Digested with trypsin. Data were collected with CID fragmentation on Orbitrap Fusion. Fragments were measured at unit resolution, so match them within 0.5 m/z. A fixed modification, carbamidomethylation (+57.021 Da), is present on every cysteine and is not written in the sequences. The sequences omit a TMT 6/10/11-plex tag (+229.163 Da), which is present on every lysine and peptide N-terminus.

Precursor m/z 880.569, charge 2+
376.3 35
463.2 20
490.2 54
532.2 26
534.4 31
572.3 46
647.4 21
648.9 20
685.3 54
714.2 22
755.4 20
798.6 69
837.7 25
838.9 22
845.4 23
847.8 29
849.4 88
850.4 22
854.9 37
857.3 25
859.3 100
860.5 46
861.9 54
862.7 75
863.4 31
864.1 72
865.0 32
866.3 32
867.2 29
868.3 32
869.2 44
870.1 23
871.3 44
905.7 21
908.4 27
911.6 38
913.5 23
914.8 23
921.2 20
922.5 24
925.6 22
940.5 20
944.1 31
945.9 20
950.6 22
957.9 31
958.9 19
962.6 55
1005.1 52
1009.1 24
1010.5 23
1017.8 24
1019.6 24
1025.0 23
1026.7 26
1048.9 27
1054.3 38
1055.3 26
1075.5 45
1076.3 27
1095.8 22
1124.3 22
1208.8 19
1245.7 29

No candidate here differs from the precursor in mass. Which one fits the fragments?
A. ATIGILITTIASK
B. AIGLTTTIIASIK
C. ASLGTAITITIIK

ATIGILITTIASK, option A.

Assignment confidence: 99%
Assignments:
m/z 376.3: y_1
m/z 463.2: y_2
m/z 534.4: y_3
m/z 647.4: y_4
m/z 849.4: y_6
m/z 962.6: y_7
m/z 1075.5: y_8
m/z 1245.7: y_10
m/z 572.3: b_4
m/z 685.3: b_5
m/z 798.6: b_6
m/z 911.6: b_7
m/z 1095.8: b_9-H2O
m/z 1208.8: b_10-H2O
m/z 871.3: parent-H2O(2+)
m/z 850.4: y_6 M+1
m/z 1076.3: y_8 M+1